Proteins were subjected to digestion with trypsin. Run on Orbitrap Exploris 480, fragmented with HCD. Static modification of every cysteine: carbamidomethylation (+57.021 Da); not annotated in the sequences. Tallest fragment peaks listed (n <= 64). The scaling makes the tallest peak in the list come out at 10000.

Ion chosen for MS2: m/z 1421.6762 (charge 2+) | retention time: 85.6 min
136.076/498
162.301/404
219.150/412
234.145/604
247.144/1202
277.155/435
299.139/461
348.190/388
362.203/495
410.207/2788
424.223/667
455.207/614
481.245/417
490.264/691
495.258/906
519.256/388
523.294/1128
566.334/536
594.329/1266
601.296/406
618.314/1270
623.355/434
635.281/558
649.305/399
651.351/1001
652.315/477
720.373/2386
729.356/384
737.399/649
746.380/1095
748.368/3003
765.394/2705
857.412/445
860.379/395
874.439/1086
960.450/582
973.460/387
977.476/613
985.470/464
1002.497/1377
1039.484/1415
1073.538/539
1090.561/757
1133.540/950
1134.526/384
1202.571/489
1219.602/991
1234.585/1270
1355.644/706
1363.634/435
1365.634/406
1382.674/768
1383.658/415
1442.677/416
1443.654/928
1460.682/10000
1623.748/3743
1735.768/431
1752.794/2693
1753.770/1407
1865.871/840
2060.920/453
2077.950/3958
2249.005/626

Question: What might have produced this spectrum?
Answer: VFYLAGNPDIEYPETMQQQQQQKS
Est. probability: 99%

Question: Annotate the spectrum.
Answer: {"y12": 1460.682, "y17": 2077.950, "y13": 1623.748, "b7-NH3": 748.368, "b3": 410.207, "b7": 765.394, "y14": 1752.794, "y17(2+)": 1039.484, "y8": 1002.497, "y10": 1234.585, "b5": 594.329, "b2": 247.144, "b4": 523.294, "y6": 746.380, "y7": 874.439, "b6": 651.351, "b11": 1219.602, "y9": 1133.540, "y12-NH3": 1443.654, "internal-FYLA": 495.258, "y15": 1865.871, "b12": 1382.674, "b10": 1090.561, "y4": 490.264, "internal-FYL": 424.223, "a7": 737.399, "y19": 2249.005, "b9": 977.476, "y2": 234.145, "b9-NH3": 960.450, "b10-NH3": 1073.538, "a5": 566.334, "immonium Y": 136.076, "y3": 362.203, "b11-NH3": 1202.571, "y8-NH3": 985.470, "y17-NH3": 2060.920, "y7-NH3": 857.412, "y11": 1363.634, "internal-YL": 277.155, "a6": 623.355, "y14-NH3": 1735.768, "y12-H2O": 1442.677, "a2": 219.150, "y5-NH3": 601.296, "b12-NH3": 1365.634, "internal-YLA": 348.190, "y6-NH3": 729.356}

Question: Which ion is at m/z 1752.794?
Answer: The ion at m/z 1752.794 is y14, corresponding to the last 14 residues (EYPETMQQQQQQKS), charge 1+.

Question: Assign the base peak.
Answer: m/z 1460.682 corresponds to y12, i.e. the last 12 residues (PETMQQQQQQKS), charge 1+.